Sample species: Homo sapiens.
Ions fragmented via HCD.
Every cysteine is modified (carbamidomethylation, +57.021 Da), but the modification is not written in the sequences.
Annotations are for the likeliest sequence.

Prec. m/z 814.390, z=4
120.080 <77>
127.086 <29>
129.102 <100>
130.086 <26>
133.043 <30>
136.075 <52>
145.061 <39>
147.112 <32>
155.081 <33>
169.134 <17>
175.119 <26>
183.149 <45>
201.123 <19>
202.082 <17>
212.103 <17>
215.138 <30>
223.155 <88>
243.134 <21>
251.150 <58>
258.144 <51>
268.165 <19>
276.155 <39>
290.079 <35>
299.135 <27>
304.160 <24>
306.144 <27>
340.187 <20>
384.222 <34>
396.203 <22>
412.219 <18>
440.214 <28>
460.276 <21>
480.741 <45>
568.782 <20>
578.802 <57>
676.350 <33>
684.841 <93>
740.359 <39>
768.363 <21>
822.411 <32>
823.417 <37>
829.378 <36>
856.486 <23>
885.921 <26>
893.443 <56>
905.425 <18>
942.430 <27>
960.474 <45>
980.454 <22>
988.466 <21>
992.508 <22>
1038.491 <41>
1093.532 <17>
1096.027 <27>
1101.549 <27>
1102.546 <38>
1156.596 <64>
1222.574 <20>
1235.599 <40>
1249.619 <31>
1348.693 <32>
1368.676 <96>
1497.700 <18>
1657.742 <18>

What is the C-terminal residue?
Lysine, i.e. K.

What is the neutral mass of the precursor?
Multiplying (m/z − 1.00728) by 4 gives a neutral mass of 3253.531 Da.

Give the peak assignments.
129.102: y1-H2O
1368.676: y12
684.841: y12++
120.080: immonium F
1156.596: y10
578.802: y10++
258.144: y2-H2O
960.474: y8
480.741: y8++
1038.491: y18++
740.359: y13-H2O++
276.155: y2
145.061: b2
823.417: y7
829.378: y14++
290.079: internal CE
384.222: a5
155.081: internal GP
676.350: y6
147.112: y1
133.043: immonium C(cam)
215.138: internal LE-CO
127.086: internal GP-CO
299.135: b4
306.144: internal TGF
885.921: y15++
130.086: y1-NH3
243.134: internal LE
460.276: y4
340.187: internal PLE
268.165: internal GPL
201.123: internal SI
412.219: b5
1657.742: y14
905.425: y24+++
202.082: b3
212.103: internal GGP

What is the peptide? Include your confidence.
SGGPLESIDHSVTGFLCEPDPVHFSEAIEK (99%)